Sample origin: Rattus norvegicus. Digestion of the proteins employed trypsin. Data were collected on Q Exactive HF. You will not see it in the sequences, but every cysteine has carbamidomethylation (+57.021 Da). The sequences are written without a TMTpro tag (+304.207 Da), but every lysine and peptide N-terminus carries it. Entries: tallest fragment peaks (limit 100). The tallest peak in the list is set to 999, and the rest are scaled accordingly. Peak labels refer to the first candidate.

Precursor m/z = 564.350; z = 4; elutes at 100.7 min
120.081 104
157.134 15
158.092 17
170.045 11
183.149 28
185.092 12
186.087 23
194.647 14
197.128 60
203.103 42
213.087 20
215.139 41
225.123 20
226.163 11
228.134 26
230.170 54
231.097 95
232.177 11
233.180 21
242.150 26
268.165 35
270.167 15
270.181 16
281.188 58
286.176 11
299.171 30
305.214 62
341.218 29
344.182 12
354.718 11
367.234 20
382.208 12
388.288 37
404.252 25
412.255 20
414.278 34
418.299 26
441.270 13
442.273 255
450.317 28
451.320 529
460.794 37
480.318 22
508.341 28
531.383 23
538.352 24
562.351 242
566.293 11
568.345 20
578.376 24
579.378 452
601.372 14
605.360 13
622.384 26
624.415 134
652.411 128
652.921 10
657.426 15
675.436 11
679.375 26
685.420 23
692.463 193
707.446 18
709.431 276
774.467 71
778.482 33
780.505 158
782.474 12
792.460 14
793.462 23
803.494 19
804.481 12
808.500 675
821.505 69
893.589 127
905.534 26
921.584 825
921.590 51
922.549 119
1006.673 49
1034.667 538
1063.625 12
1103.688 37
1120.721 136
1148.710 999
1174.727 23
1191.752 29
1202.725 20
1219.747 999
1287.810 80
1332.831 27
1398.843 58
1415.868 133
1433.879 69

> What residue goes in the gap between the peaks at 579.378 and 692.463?
A residue mass of 113.084, that of leucine or isoleucine (L/I), matches the observed gap of 113.085.

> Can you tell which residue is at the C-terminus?
Lysine (K).

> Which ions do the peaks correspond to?
158.092: internal NA-CO
186.087: internal NA
197.128: internal IT-H2O
203.103: internal TE-CO
213.087: internal TE-H2O
215.139: internal IT
226.163: y1++
228.134: internal LN
231.097: internal TE
242.150: internal LQ
268.165: internal PIG
270.167: b2++
270.181: internal IGV
286.176: internal AIT
299.171: internal LNA
305.214: intact tag
341.218: internal LLN
344.182: internal ITE
367.234: internal PIGV
412.255: internal LLNA
414.278: a1
442.273: b1
451.320: y1
480.318: internal PIGVL
562.351: y2-NH3
579.378: y2
601.372: b9-H2O++
624.415: a3
652.411: b3
675.436: y3-NH3
692.463: y3
709.431: b4
780.505: a5
803.494: y4-H2O
804.481: y4-NH3
808.500: b5
821.505: y4
893.589: a6
905.534: y5-NH3
921.584: b6
922.549: y5
1006.673: a7
1034.667: b7
1120.721: a8
1148.710: b8
1191.752: a9
1202.725: b9-NH3
1219.747: b9
1332.831: b10
1415.868: b11-H2O
1433.879: b11

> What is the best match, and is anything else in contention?
  HPIGVLLNAITELQK - 0.99

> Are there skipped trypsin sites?
None were missed.

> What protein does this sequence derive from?
Protein MEMO1 (Memo1, Q4QQR9), residues 247 to 261; the same sequence is also encoded elsewhere (other genes: 1).